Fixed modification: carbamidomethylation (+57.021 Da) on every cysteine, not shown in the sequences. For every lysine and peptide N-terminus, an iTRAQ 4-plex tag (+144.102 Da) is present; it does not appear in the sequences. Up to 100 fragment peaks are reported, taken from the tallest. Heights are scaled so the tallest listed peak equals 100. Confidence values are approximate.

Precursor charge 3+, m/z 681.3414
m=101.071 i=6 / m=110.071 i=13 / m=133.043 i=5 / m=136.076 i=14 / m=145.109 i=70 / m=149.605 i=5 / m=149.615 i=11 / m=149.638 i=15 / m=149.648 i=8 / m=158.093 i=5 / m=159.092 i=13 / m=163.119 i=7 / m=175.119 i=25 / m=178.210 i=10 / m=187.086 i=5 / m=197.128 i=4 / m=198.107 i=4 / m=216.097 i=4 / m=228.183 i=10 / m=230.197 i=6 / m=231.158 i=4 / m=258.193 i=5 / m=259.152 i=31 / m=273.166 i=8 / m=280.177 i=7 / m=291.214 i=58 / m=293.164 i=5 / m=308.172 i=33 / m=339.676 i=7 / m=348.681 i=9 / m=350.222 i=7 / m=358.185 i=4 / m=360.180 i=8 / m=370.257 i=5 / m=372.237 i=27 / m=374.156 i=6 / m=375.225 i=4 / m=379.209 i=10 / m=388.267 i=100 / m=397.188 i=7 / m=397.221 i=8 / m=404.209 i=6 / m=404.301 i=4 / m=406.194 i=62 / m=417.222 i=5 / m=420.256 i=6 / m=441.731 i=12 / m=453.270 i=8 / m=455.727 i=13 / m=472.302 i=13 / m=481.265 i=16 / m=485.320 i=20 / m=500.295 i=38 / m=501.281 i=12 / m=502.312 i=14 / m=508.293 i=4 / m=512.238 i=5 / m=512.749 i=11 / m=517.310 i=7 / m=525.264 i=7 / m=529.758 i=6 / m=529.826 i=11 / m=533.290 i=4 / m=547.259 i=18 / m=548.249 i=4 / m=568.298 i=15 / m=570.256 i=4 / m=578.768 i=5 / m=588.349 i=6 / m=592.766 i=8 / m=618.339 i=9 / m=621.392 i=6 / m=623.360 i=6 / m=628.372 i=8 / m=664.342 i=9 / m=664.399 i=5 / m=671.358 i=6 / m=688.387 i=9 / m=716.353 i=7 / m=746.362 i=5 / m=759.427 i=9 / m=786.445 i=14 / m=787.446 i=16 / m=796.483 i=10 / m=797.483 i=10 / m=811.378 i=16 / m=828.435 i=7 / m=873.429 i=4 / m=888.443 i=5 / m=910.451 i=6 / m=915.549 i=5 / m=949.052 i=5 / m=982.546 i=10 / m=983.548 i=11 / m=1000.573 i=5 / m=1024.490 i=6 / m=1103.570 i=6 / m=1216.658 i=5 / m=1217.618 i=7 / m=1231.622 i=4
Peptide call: QAHSQDVNCVAWNPK (0.99)
Mods: only the fixed ones
Calculated monoisotopic mass: 2041.0043 Da
Precursor error: -1.0 ppm
Intensity explained: 43%
Cleavages seen: 13 of 14
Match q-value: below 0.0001
Protein match: Probable cytosolic iron-sulfur protein assembly protein CIAO1 (Ciao1, Q99KN2)
Location: 300-314
Observed mass: 2041.002 Da
Stretches of unproven order: A2-H3
Peak assignments: 291.214: y1 +K, 388.267: y2 +P, 502.312: y3 +N, 688.387: y4 +W, 759.427: y5 +A, 1231.622: y9, 273.166: b1 +Q, 481.265: b3 +AH, 568.298: b4 +S, 348.681: b5++ +Q, 811.378: b6 +D, 406.194: b6++, 910.451: b7 +V, 455.727: b7++, 1024.490: b8 +N, 512.749: b8++, 592.766: b9++ +C, 370.257: y2-H2O, 671.358: y4-NH3, 339.676: b5-H2O++, 397.188: b6-H2O++, 453.270: a3, 101.071: immonium Q, 110.071: immonium H, 133.043: immonium C(cam), 159.092: immonium W, 145.109: tag ion

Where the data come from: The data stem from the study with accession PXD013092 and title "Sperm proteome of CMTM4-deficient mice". Species of origin: Mus musculus. The sample: material: sperm; itraq mix: Cmtm4 knockout and wild type. Enzymatic digestion was performed using trypsin. Tandem mass spectra were obtained on Q Exactive.